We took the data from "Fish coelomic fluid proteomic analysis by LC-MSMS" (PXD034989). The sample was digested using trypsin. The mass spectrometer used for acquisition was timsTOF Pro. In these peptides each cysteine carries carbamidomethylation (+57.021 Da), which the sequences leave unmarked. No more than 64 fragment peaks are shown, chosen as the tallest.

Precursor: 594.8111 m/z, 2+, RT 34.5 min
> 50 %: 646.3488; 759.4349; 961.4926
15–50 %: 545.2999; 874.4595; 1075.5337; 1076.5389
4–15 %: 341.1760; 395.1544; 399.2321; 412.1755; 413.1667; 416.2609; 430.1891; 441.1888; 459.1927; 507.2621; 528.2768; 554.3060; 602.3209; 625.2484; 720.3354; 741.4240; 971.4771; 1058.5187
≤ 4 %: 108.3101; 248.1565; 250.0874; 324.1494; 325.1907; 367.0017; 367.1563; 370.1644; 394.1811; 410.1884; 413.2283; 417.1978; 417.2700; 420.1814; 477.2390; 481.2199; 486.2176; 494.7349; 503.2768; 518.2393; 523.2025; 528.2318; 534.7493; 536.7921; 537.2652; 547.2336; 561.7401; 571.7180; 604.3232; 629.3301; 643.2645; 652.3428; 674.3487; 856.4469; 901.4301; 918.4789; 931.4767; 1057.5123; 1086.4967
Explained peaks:
646.3488 y5
961.4926 y8
759.4349 y6
545.2999 y4
874.4595 y7
1076.5389 y9 13C
1075.5337 y9
413.1667 b4-NH3
528.2768 y4-NH3
1058.5187 y9-NH3
430.1891 b4
741.4240 y6-H2O
399.2321 y3-NH3
416.2609 y3
412.1755 b4-H2O
417.1978 internal SDLT
1057.5123 y9-H2O
629.3301 y5-NH3
856.4469 y7-H2O
Top hit: LNSDLTEIQR [0.99]
Error: -5.9 ppm
Explained intensity: 74%
Bonds covered: 7 of 9